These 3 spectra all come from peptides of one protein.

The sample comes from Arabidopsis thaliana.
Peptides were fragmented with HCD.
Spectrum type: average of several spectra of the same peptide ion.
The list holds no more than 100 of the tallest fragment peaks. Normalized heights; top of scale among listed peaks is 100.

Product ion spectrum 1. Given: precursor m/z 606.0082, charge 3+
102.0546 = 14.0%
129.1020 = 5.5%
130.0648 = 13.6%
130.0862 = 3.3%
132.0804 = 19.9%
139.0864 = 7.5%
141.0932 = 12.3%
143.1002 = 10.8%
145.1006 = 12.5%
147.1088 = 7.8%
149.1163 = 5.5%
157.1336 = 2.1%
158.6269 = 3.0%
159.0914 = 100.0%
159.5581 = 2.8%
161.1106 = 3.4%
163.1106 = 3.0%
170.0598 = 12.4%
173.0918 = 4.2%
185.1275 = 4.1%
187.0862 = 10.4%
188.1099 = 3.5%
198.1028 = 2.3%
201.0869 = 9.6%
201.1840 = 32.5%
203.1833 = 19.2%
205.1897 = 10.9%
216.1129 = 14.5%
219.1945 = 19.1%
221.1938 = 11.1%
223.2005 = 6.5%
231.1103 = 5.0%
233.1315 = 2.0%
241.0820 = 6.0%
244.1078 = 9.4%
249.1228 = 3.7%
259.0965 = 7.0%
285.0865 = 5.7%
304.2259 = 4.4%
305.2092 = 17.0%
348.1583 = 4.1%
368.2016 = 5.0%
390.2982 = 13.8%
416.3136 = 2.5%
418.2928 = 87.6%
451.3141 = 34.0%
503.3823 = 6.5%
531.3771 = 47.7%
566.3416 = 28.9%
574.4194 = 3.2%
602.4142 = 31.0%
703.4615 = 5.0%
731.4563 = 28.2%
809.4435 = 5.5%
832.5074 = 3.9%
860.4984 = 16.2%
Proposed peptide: [iTRAQ8plex]-ILAEEFGWDK[iTRAQ8plex]
Match confidence: secure
Peak annotations:
- 451.3141: y1
- 566.3416: y2
- 809.4435: y4
- 418.2928: b1
- 531.3771: b2
- 602.4142: b3
- 731.4563: b4
- 860.4984: b5
- 368.2016: y3-NH3 2+
- 390.2982: a1
- 503.3823: a2
- 574.4194: a3
- 703.4615: a4
- 832.5074: a5
- 157.1336: int(LA-CO)
- 173.0918: int(AE-CO)
- 185.1275: int(LA)
- 201.0869: int(AE)
- 216.1129: int(GW-CO)
- 244.1078: int(GW)
- 102.0546: Imm-E
- 159.0914: Imm-W
- 305.2092: tag ion

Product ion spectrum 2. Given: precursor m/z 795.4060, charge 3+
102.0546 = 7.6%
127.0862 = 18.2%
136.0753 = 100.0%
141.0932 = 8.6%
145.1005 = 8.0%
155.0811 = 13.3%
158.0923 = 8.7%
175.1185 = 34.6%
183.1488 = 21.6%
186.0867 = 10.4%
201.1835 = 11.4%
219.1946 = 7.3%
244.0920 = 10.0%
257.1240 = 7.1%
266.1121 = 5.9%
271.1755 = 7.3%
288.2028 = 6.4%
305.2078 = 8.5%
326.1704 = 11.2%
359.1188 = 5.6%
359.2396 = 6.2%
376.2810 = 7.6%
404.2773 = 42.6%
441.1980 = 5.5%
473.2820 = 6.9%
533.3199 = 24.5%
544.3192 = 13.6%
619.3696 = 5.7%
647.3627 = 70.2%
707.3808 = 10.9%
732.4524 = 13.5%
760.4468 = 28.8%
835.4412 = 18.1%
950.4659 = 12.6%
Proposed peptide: [iTRAQ8plex]-VENLYEGPLDDQYANAIR
Match confidence: secure
Peak annotations:
- 175.1185: y1
- 288.2028: y2
- 359.2396: y3
- 473.2820: y4
- 544.3192: y5
- 707.3808: y6
- 835.4412: y7
- 950.4659: y8
- 404.2773: b1
- 533.3199: b2
- 647.3627: b3
- 760.4468: b4
- 158.0923: y1-NH3
- 271.1755: y2-NH3
- 376.2810: a1
- 619.3696: a3
- 732.4524: a4
- 127.0862: int(GP-CO)
- 155.0811: int(GP)
- 186.0867: int(AN)
- 244.0920: int(EN)
- 257.1240: int(ANA)
- 326.1704: int(PLD)
- 359.1188: int(DDQ)
- 441.1980: int(PLDD)
- 102.0546: Imm-E
- 136.0753: Imm-Y
- 305.2078: tag ion

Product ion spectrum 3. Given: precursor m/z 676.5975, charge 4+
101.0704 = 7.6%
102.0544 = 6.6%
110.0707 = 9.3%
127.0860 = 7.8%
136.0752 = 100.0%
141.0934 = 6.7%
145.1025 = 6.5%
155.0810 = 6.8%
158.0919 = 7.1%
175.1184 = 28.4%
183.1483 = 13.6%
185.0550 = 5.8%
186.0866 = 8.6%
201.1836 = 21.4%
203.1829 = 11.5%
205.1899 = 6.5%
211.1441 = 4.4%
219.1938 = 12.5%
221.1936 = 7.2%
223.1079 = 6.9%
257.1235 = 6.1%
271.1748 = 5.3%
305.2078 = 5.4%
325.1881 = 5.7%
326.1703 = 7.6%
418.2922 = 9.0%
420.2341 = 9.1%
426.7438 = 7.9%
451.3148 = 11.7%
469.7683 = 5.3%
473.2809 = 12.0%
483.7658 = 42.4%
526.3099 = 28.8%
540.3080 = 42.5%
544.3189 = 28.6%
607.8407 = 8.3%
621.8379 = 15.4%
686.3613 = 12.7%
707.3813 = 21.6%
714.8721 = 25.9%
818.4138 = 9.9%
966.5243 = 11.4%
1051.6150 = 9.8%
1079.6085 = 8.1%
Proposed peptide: [iTRAQ8plex]-YRVENLYEGPLDDQYANAIR
Match confidence: secure
Peak annotations:
- 175.1184: y1
- 473.2809: y4
- 544.3189: y5
- 707.3813: y6
- 426.7438: b4 2+
- 966.5243: b5
- 483.7658: b5 2+
- 1079.6085: b6
- 540.3080: b6 2+
- 621.8379: b7 2+
- 686.3613: b8 2+
- 714.8721: b9 2+
- 158.0919: y1-NH3
- 271.1748: y2-NH3
- 818.4138: y7-NH3
- 1051.6150: a6
- 127.0860: int(GP-CO)
- 155.0810: int(GP)
- 183.1483: int(PL-CO)
- 186.0866: int(AN)
- 211.1441: int(PL)
- 257.1235: int(ANA)
- 326.1703: int(PLD)
- 101.0704: Imm-Q
- 102.0544: Imm-E
- 136.0752: Imm-Y
- 305.2078: tag ion

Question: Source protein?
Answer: Elongation factor 2 (LOS1, Q9ASR1).

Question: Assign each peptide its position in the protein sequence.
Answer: YRVENLYEGPLDDQYANAIR (349-368), VENLYEGPLDDQYANAIR (351-368), ILAEEFGWDK (619-628).

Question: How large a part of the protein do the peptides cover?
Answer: Coverage = 30/843 residues = 4%.